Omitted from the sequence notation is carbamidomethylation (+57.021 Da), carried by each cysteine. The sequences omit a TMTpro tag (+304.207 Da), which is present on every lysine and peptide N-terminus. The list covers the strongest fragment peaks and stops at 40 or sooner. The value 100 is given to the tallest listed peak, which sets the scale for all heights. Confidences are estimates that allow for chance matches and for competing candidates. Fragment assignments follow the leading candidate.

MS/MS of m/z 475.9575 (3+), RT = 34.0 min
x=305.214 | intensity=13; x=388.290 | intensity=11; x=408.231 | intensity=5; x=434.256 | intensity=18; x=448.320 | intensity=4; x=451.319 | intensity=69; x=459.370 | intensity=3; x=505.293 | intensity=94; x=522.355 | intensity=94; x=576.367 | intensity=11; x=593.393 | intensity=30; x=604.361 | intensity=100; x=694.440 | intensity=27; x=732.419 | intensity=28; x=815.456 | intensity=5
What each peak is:
* 451.319 = y1
* 522.355 = y2
* 593.393 = y3
* 694.440 = y4
* 434.256 = b1
* 505.293 = b2
* 604.361 = b3
* 732.419 = b4
* 815.456 = b5-H2O
* 576.367 = a3
* 305.214 = intact tag
Hits:
- EAVQTAAK [confident, 99%]
Modifications: only the fixed ones; Chemical formula: C50[13C]14H110N12[15N]4O19; Theoretical neutral mass: 1424.8484 Da; Bonds covered: 7 of 7; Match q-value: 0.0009; Organism: Homo sapiens

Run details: The origin of the sample is Homo sapiens. Proteins were subjected to digestion with trypsin. Run on Q Exactive.